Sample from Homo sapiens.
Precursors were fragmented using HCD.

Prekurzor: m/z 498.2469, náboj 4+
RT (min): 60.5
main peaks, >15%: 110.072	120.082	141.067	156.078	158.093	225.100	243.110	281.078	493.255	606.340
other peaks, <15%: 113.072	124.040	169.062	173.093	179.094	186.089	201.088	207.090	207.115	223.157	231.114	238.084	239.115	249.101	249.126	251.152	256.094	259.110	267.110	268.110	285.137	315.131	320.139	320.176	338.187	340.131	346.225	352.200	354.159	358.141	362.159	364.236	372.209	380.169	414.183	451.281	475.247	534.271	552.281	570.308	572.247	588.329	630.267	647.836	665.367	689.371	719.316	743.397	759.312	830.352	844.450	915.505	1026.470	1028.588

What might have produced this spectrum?
NAEFSFHEALTHLLHSH
Posterior probability: 0.99

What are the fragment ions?
m/z 110.072: imm(H)
m/z 156.078: y(1)
m/z 225.100: y(2)-H2O
m/z 243.110: y(2)
m/z 120.082: imm(F)
m/z 158.093: a(2)
m/z 493.255: y(4)
m/z 606.340: y(5)
m/z 380.169: y(3)
m/z 169.062: b(2)-NH3
m/z 251.152: internal HL
m/z 362.159: y(3)-H2O
m/z 186.089: b(2)
m/z 285.137: internal FH
m/z 338.187: internal LHS
m/z 267.110: internal HE
m/z 320.176: internal LHS-H2O
m/z 364.236: internal HLL
m/z 588.329: y(5)-H2O
m/z 743.397: y(6)
m/z 475.247: y(4)-H2O
m/z 201.088: internal AE
m/z 239.115: internal TH
m/z 570.308: y(10)-H2O++
m/z 249.101: internal HE-H2O
m/z 372.209: y(6)++
m/z 173.093: internal AE-CO
m/z 844.450: y(7)
m/z 223.157: internal HL-CO
m/z 352.200: internal LTH
m/z 647.836: y(11)++
m/z 315.131: b(3)
m/z 414.183: internal FHE